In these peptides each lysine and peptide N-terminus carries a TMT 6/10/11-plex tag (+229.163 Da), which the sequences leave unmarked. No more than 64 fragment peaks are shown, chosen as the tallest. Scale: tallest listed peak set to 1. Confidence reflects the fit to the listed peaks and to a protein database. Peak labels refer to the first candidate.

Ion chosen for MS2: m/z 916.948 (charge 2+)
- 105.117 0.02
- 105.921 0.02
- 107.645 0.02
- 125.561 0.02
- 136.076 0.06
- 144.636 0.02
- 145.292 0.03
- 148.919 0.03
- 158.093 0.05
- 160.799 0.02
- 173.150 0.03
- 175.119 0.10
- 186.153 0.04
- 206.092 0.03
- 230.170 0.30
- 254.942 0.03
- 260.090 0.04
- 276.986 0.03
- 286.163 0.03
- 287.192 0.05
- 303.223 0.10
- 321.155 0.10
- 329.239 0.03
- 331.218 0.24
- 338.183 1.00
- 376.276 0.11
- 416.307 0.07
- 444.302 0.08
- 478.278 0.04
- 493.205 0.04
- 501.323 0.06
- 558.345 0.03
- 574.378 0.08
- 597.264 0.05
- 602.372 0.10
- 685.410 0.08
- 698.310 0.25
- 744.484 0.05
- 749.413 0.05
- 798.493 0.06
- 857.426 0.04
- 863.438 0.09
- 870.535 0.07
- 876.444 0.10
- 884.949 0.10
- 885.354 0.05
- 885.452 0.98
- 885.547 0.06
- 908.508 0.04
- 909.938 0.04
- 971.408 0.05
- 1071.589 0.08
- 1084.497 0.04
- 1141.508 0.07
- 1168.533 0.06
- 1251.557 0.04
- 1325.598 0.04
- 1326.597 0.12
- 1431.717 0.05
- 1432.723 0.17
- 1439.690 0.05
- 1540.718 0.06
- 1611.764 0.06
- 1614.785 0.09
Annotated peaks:
136.076 → Y immonium
158.093 → y1-NH3+
175.119 → y1+
230.170 → whole tag
260.090 → internal SGD
303.223 → a1+
321.155 → y2-NH3+
331.218 → b1+
338.183 → y2+
416.307 → a2+
444.302 → b2+
493.205 → y4-NH3+
501.323 → b3+
574.378 → a4+
597.264 → y5+
602.372 → b4+
685.410 → b5-CH4SO+
698.310 → y6+
749.413 → b5+
798.493 → b6-CH4SO+
884.949 → parent-CH4SO++
971.408 → y9+
1071.589 → b9-CH4SO+
1084.497 → y10+
1325.598 → y13-CH4SO+
1431.717 → b13-CH4SO+
Proposed peptides:
  TLGTM[Oxidation]IASDTSGDYR (near certain, 99%)
Chemical formula: C73[13C]4H126N19[15N]O29S; Calculated mass: 1831.8825 Da; Matched intensity: 53%; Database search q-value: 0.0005; Observed mass: 1831.881 Da

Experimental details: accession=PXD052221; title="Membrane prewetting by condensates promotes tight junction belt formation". Taxonomy: Canis lupus familiaris. Digestion: trypsin. Measurements were performed with Orbitrap Fusion Lumos as the instrument.